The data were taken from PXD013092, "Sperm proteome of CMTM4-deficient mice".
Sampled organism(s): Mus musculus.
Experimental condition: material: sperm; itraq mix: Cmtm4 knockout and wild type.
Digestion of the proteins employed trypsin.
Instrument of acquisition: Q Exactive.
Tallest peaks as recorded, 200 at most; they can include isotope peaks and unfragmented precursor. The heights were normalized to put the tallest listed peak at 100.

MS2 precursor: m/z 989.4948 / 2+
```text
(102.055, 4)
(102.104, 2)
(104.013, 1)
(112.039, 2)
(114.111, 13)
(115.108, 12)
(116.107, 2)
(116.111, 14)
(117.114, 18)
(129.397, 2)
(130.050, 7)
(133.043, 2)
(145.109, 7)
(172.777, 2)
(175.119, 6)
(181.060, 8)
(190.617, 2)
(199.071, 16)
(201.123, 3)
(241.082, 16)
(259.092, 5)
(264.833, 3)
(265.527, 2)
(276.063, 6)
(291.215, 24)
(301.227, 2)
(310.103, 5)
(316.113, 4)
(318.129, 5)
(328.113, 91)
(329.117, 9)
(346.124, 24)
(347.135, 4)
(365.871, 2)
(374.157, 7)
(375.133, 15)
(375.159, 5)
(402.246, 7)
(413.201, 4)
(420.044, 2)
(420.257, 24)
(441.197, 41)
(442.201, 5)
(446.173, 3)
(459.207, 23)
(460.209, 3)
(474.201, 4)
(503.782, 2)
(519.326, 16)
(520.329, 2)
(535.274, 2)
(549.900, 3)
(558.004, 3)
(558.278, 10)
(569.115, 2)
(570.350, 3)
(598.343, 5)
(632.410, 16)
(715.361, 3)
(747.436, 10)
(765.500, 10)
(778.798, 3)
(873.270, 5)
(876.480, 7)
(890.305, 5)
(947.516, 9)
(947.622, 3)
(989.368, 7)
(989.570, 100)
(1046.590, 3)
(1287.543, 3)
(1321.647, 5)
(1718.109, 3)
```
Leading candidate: (ac)-SESLVVC(cam)DVAEDLVEK(itraq4)
Confidence: 99%
Elemental formula: C81[13C]3H140N19[15N]O32S; Theoretical neutral mass: 1976.9734 Da; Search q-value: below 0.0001; Species: Mus musculus; Neutral mass: 1976.975 Da
Assigned peaks:
a_1: 102.055
reporter: 114.111
reporter: 115.108
reporter: 116.107
reporter: 116.111
reporter: 117.114
b_1: 130.050
imm C(cam): 133.043
tag ion: 145.109
int. SL: 201.123
b_2-18: 241.082
b_2: 259.092
int. C(cam)D: 276.063
y_1: 291.215
int. AED: 316.113
a_3: 318.129
b_3-18: 328.113
b_3-18 13C: 329.117
b_3: 346.124
int. VC(cam)D: 375.133
y_2-18: 402.246
y_2: 420.257
b_4-18: 441.197
b_4-18 13C: 442.201
int. C(cam)DVA: 446.173
b_4: 459.207
b_4 13C: 460.209
int. VVC(cam)D: 474.201
y_3: 519.326
y_3 13C: 520.329
b_5: 558.278
y_4: 632.410
y_5: 747.436
y_6: 876.480
y_7: 947.516
y_8: 1046.590
y_10: 1321.647